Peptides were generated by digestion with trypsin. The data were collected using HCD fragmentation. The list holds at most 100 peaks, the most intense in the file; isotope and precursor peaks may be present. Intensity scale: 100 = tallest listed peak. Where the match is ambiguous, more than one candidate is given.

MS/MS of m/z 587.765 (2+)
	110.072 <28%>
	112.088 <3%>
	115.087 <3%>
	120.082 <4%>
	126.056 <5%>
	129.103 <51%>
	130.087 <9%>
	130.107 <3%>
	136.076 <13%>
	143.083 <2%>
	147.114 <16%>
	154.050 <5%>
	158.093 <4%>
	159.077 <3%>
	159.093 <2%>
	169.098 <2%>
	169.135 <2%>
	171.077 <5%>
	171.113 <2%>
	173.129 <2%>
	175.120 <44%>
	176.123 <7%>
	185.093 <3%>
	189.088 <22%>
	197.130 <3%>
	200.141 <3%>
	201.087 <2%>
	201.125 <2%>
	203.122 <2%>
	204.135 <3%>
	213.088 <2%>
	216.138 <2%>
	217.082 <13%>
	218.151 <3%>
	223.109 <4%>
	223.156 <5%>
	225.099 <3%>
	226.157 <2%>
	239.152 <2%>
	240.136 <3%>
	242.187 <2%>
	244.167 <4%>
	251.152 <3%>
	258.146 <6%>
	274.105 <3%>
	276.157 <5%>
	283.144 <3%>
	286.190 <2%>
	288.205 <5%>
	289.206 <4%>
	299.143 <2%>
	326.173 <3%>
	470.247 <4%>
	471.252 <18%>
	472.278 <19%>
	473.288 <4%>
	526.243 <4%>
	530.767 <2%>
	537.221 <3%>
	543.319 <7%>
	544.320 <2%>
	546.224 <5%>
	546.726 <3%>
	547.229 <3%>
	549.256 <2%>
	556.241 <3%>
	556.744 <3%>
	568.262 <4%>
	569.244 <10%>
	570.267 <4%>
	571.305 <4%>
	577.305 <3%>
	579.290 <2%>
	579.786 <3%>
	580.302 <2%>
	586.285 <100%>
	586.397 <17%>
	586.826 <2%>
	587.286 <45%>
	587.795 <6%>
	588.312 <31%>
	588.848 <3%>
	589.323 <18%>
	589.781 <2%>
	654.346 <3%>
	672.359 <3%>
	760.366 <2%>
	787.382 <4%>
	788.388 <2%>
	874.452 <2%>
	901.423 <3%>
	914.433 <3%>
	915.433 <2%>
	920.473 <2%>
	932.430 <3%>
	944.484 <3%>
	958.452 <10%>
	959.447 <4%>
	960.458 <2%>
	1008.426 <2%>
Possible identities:
- SEGNDEAPVEK, probability 99%
Calculated monoisotopic mass: 1173.5150 Da; Measured neutral mass: 1173.515 Da; Residues whose order the peaks leave open: S1-E2, P8-V9
Marked peaks: 147.114 y1 | 276.157 y2 | 472.278 y4 | 543.319 y5 | 672.359 y6 | 787.382 y7 | 901.423 y8 | 958.452 y9 | 217.082 b2 | 274.105 b3 | 129.103 y1-H2O | 130.087 y1-NH3 | 258.146 y2-H2O | 654.346 y6-H2O | 189.088 a2 | 326.173 PVE internal | 130.107 y1-H2O M+1 | 544.320 y5 M+1 | 788.388 y7 M+1